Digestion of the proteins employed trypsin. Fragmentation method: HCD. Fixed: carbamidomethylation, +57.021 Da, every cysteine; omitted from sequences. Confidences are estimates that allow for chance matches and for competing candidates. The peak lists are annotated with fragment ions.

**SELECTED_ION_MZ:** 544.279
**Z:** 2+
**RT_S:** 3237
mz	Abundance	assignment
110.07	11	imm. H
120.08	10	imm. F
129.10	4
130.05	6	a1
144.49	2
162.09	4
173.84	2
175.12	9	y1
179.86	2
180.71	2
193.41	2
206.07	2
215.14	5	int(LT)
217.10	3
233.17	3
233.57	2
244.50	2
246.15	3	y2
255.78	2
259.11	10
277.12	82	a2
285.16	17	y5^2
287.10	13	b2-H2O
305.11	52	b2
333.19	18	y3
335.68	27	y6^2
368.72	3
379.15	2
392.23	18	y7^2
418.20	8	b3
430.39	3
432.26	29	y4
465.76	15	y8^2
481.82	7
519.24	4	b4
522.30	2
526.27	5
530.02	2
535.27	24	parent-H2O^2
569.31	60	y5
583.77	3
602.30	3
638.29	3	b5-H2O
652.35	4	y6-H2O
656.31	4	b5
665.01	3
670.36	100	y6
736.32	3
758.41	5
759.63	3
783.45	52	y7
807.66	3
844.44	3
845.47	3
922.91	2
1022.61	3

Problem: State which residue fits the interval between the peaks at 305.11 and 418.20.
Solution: The residue mass of leucine or isoleucine (L/I) is 113.08, which matches the gap of 113.09.

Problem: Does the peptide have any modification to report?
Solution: Modified: yes (acetylation on the N-terminus).

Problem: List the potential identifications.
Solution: {"[+42.0106]-DFLTHVSAR": "secure, 99%"}

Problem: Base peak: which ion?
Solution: m/z 670.36: y6, the last 6 residues (THVSAR), charge 1+.

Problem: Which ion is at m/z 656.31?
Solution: The ion observed at m/z 656.31 is b5. It represents the first 5 residues (DFLTH), charge 1+.

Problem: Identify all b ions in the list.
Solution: b2, b3, b4 and b5.